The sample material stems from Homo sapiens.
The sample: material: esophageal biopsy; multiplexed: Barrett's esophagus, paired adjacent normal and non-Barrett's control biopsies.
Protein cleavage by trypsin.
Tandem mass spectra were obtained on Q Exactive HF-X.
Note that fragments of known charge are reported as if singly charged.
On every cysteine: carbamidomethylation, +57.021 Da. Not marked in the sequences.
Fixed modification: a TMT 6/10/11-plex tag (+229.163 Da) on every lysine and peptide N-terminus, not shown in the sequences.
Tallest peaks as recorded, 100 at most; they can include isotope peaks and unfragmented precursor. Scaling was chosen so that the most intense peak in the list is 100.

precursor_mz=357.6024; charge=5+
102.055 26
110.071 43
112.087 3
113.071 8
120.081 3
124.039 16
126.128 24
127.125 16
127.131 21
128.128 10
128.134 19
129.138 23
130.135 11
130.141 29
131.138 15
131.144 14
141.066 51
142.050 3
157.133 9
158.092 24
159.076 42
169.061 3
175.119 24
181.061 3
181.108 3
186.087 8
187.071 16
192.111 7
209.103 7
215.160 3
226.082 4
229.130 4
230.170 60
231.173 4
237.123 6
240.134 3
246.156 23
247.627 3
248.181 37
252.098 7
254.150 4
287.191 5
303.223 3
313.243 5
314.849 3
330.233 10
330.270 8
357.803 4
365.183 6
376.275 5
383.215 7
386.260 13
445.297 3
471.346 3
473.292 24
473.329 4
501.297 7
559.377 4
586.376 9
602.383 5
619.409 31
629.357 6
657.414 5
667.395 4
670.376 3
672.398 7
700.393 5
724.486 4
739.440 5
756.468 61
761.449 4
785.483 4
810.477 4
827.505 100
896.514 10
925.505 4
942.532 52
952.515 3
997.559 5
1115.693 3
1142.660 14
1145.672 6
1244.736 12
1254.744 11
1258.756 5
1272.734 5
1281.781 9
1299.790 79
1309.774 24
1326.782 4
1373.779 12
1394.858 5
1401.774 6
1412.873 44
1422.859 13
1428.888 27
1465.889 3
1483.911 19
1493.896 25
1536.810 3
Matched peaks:
175.119: y1 +R
383.215: y3 +AH
192.111: y3^2
287.191: b1 +G
501.297: b6^2
1272.734: b9 +ASL
1401.774: b10 +E
158.092: y1-NH3
247.627: y4-H2O^2
1244.736: a9
1373.779: a10
102.055: Imm-E
110.071: Imm-H
112.087: Imm-R-NH3
230.170: cleaved tag
126.128: reporter
127.125: reporter
127.131: reporter
128.128: reporter
128.134: reporter
129.138: reporter
130.135: reporter
130.141: reporter
131.138: reporter
131.144: reporter
231.173: cleaved tag isotope
ID: GGQDGKASLEAHR, 0.80; GGQDGKASLEHAR, 0.10
The order of two neighbouring residues is in doubt.